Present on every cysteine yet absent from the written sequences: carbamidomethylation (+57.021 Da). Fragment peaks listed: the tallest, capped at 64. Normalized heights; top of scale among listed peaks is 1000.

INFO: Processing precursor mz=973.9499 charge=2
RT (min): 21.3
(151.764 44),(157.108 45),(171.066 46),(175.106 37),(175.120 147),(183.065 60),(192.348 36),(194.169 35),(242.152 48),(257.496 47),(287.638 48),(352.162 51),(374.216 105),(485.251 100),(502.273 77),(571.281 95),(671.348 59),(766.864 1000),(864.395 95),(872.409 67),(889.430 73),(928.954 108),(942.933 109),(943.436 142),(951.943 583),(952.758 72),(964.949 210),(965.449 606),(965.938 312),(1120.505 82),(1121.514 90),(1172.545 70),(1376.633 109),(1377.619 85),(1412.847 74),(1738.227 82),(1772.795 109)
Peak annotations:
m/z 175.120: y1+
m/z 374.216: y4+
m/z 502.273: y5+
m/z 889.430: y8+
m/z 1120.505: y10+
m/z 1376.633: y12+
m/z 766.864: y13++
m/z 571.281: b5+
m/z 1772.795: b16+
m/z 157.108: y1-H2O+
m/z 485.251: y5-NH3+
m/z 872.409: y8-NH3+
m/z 864.395: y15-NH3++
m/z 175.106: a2+
m/z 964.949: precursor-H2O++
m/z 965.449: precursor-NH3++
m/z 242.152: internal IQ
m/z 1121.514: y10+ iso1
Best hit: TTPDRQQACNCIQGAAR (prob. 90%)
Modifications: only the fixed ones
Theoretical neutral mass: 1945.8847 Da
Share of listed intensity explained: 60%
Bonds covered: 7 of 16

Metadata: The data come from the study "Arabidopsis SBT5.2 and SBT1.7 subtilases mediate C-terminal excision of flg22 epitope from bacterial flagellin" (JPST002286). Sample details: organism: Arabidopsis thaliana; strain: Columbia; material: submerged culture medium; genotype: wild type; medium: B5 liquid medium with 1% sucrose; extract: Lys-C/trypsin digest. Digestion was done with trypsin. These are HCD spectra acquired on Q Exactive.